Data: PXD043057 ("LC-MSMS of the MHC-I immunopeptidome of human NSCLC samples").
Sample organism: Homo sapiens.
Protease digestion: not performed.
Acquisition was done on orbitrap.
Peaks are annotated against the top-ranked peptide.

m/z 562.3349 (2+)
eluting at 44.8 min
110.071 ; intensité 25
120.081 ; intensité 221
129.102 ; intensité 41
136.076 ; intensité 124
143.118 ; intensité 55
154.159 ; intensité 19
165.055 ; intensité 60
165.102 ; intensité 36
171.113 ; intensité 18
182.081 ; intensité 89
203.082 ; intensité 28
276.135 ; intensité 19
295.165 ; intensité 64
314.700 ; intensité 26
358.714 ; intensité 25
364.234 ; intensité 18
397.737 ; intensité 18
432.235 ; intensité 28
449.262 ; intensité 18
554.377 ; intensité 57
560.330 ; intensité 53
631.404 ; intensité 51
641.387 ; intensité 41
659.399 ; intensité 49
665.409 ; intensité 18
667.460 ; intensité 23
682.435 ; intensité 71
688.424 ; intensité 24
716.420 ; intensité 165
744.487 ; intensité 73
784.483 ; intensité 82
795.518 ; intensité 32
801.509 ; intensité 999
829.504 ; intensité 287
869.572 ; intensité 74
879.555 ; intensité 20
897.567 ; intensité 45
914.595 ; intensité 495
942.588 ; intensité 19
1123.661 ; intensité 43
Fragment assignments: 182.081: y1 | 295.165: y2 | 276.135: b2 | 432.235: b3 | 560.330: b4 | 659.399: b5 | 716.420: b6 | 358.714: b6(2+) | 829.504: b7 | 942.588: b8 | 641.387: b5-18 | 631.404: a5 | 688.424: a6 | 801.509: a7 | 914.595: a8 | 1123.661: parent | 120.081: imm(F) | 136.076: imm(Y)
Proposed peptide: FQRKVGILY
Est. probability: 0.99
Runners-up: none found
Elemental formula: C54H86N14O12; Precursor error: +0.3 ppm; Cleavages seen: 7 of 8; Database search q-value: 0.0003; Neutral mass: 1122.655 Da; Order not fixed by the main ion series: F1-Q2